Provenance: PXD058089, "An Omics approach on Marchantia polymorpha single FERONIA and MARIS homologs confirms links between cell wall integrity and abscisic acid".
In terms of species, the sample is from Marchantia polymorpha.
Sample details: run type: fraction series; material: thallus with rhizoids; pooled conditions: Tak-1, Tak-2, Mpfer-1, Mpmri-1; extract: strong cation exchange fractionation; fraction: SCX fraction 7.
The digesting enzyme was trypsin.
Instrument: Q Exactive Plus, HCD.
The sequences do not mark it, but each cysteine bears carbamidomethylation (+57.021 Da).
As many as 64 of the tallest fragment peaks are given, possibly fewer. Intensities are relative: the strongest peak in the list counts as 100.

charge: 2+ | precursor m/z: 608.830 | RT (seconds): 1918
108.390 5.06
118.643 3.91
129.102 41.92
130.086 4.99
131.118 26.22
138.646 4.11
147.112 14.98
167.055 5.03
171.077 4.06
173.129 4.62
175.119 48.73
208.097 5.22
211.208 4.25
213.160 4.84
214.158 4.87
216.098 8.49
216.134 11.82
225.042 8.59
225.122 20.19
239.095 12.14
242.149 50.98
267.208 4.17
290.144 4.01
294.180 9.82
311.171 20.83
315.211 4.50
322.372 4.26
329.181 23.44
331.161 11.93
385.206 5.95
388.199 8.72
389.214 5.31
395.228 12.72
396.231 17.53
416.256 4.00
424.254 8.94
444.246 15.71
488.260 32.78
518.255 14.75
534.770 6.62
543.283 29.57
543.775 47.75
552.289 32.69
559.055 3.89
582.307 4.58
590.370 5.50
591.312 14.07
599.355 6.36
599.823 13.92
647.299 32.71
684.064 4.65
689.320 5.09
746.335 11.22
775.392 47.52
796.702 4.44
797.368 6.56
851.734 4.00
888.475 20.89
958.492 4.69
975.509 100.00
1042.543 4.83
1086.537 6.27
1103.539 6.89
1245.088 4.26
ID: IQSIKEEVDR
Confidence in the match: confident
Calculated monoisotopic mass: 1215.6459 Da
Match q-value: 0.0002
Protein match: Clp R domain-containing protein (AXG93_2528s1600, A0A176WPN8)
Organism: Marchantia polymorpha
Order taken from the database: none
Annotation:
* 175.12 = y(1)
* 214.16 = a(2)
* 216.10 = internal-QS
* 225.12 = b(2)-17
* 242.15 = b(2)
* 290.14 = y(2)
* 311.17 = b(3)-18
* 329.18 = b(3)
* 388.20 = y(6)^2
* 389.21 = y(3)
* 424.25 = b(4)-18
* 488.26 = y(8)^2
* 518.26 = y(4)
* 543.28 = y(9)-18^2
* 543.78 = y(9)-17^2
* 552.29 = y(9)^2
* 599.82 = precursor-18^2
* 647.30 = y(5)
* 775.39 = y(6)
* 888.48 = y(7)
* 958.49 = y(8)-17
* 975.51 = y(8)
* 1042.54 = b(9)
* 1086.54 = y(9)-17